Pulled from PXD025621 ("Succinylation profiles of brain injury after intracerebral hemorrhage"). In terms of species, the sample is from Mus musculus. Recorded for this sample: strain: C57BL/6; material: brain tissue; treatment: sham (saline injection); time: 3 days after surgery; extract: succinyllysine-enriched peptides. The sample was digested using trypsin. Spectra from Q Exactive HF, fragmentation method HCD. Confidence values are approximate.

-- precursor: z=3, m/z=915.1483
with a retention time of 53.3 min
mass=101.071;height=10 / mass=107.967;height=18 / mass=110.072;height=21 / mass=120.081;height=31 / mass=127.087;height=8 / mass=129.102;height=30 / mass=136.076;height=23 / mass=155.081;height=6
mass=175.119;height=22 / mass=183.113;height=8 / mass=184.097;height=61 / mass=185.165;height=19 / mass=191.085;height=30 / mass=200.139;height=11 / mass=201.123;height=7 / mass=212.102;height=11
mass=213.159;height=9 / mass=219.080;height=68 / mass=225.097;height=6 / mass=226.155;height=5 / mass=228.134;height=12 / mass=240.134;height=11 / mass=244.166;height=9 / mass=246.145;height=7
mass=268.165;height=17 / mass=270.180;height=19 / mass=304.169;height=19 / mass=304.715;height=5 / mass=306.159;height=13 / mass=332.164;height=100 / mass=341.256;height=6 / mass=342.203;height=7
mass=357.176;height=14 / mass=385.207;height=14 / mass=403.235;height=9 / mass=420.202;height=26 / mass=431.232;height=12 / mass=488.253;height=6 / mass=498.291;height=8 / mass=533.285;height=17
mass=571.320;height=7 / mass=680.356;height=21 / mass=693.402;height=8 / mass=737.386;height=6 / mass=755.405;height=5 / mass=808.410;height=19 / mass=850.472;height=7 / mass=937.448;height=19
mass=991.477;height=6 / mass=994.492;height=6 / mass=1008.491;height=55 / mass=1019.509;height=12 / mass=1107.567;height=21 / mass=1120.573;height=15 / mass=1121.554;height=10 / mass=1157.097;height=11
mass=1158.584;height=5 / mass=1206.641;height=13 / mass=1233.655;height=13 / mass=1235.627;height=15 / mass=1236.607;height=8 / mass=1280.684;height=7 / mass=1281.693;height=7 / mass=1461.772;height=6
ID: M[Oxidation]ALVGLGVSHSVLK[Succinyl]QVAEQFLNMR
Probability correct: 99%
Formula: C120H199N33O36S2; Theoretical neutral mass: 2742.4197 Da; Error: +1.2 ppm; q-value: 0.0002; Protein: Cytochrome b-c1 complex subunit 2, mitochondrial (Uqcrc2, Q9DB77); Species: Mus musculus
Fragment matches:
Q immonium	101.071
H immonium	110.072
F immonium	120.081
b2-CH4SO+	155.081
y1+	175.119
int. LV-CO	185.165
a2+	191.085
int. QV-CO	200.139
int. LV	213.159
b2+	219.080
int. SH	225.097
int. QV	228.134
b3-CH4SO+	268.165
int. LVG	270.180
a3+	304.169
y2+	306.159
b3+	332.164
int. LK[Succinyl]	342.203
int. K[Succinyl]Q	357.176
a4+	403.235
y3+	420.202
b4+	431.232
b5+	488.253
y4+	533.285
y5+	680.356
y6+	808.410
y7+	937.448
y8+	1008.491
y9+	1107.567
y20++	1157.097
y21++	1206.641
y10+	1235.627